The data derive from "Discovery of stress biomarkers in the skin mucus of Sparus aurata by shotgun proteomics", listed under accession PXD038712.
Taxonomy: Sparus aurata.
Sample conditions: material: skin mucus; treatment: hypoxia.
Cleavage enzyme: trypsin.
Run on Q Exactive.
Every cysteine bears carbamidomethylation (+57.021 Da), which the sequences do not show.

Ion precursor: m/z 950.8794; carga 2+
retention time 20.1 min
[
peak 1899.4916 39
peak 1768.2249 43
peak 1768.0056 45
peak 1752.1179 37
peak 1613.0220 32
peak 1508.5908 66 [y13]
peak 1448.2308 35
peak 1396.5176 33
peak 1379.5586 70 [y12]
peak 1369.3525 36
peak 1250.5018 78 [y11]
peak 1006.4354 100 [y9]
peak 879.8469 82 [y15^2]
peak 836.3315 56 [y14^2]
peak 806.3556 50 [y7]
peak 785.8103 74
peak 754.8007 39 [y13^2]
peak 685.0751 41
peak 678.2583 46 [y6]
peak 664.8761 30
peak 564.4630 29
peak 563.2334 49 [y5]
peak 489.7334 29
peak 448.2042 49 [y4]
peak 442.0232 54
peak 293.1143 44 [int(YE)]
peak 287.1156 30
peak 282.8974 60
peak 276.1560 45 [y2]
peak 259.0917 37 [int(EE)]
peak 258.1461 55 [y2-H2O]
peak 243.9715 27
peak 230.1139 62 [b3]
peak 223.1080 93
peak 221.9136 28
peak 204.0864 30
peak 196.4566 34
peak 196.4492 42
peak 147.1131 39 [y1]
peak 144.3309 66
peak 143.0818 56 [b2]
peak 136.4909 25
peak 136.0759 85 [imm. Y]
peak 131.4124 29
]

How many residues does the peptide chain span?
The peptide has 17 residues.

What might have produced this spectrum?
{"AASYEEDEAEKDDGDEK": "99%"}

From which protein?
ATP-binding cassette sub-family F member 1 (ABCF1, A0A671U290), residues 163 to 179.

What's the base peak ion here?
The ion y9 gives the peak at m/z 1006.4354; it corresponds to the last 9 residues (AEKDDGDEK), charge 1+.